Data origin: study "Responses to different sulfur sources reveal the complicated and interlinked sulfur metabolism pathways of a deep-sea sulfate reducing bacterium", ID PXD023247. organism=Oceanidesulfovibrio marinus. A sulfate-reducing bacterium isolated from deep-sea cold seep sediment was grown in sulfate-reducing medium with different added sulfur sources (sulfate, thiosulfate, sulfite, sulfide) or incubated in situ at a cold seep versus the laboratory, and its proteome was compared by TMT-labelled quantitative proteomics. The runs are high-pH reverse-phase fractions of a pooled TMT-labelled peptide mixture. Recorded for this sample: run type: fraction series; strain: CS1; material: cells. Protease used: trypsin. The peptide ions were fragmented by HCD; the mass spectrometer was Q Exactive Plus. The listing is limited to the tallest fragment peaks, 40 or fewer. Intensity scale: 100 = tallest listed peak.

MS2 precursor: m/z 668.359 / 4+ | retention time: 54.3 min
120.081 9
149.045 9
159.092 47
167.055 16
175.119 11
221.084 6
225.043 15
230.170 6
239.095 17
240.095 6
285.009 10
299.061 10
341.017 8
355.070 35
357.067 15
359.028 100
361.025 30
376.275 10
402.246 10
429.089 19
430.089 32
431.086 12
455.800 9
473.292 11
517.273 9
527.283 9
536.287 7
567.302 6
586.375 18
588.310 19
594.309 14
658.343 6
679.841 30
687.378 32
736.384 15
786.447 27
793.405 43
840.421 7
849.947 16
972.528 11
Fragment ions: 175.119 (y1 +R); 402.246 (y3 +NL); 517.273 (y4 +D); 588.310 (y5 +A); 687.378 (y6 +V); 786.447 (y7 +V); 972.528 (y8 +W); 594.309 (b8 2+); 679.841 (b10 2+ +NG); 736.384 (b11 2+ +L); 793.405 (b12 2+ +N); 849.947 (b13 2+ +L); 159.092 (W immonium); 230.170 (cleaved tag)
Best match: [TMT6plex]-IREDDTIDNGLNLWVVADNLR
Est. probability: 99%
Theoretical neutral mass: 2669.3976 Da
Protein's organism: Oceanidesulfovibrio marinus
Neutral mass: 2669.407 Da